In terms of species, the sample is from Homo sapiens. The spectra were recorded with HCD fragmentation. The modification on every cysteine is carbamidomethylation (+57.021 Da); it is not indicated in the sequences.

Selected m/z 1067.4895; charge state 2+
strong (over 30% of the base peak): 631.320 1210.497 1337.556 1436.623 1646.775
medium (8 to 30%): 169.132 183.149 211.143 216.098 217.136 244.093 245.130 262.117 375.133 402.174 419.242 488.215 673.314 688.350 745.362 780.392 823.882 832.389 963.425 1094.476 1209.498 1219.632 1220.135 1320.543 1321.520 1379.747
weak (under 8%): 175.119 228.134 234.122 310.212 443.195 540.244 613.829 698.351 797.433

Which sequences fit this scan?
IMENPLVQDMMSNPDLMR [0.99]

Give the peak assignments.
y1 175.119
int PL-CO 183.149
int PL 211.143
int EN-CO 216.098
a2 217.136
int VQ 228.134
int EN 244.093
b2 245.130
int PLV 310.212
int MEN 375.133
y3 419.242
b4 488.215
y5 631.320
b6 698.351
y6 745.362
b7-NH3 780.392
y14++ 823.882
y7 832.389
y8 963.425
y9 1094.476
y10 1209.498
y10 M+1 1210.497
y11-NH3 1320.543
y11 1337.556
y12 1436.623
y14 1646.775